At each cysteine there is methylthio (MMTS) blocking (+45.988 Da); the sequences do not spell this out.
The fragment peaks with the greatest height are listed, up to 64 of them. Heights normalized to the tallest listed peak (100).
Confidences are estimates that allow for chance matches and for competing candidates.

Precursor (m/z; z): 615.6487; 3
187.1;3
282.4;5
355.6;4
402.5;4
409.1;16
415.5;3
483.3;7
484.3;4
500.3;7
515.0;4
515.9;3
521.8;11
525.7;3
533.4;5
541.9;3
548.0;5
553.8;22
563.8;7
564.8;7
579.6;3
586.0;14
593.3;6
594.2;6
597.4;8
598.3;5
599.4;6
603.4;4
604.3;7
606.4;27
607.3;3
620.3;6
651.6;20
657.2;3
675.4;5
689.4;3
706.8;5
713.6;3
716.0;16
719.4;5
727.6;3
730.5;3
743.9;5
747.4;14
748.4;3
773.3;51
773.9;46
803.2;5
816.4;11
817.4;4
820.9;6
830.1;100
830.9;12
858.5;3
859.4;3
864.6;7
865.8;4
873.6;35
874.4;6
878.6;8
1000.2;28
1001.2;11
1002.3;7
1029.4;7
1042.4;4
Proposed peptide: VSIDEMKPEPVSSTPTK
ID confidence: 0.99
Other contenders: none
Modified residues: none; Chemical formula: C79H133N19O29S; Intensity explained: 52%; Bond coverage: 11 of 16
Fragment matches: {"533.4": "y5", "620.3": "y6", "719.4": "y7", "816.4": "y8", "409.1": "y8++", "1042.4": "y10", "521.8": "y10++", "586.0": "y11++", "651.6": "y12++", "716.0": "y13++", "773.3": "y14++", "830.1": "y15++", "553.8": "y15+++", "873.6": "y16++", "187.1": "b2", "675.4": "b6", "803.2": "b7", "1029.4": "b9", "563.8": "b10++", "817.4": "y8 iso1"}

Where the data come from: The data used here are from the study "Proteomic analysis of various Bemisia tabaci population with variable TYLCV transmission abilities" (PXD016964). This one is from Bemisia tabaci. Sample conditions: material: whole adult insects; medium: cotton seedlings. The protein sample was treated with trypsin for digestion. MS instrument: LTQ Orbitrap Velos. MS2 resolution: low (0.5 m/z tolerance).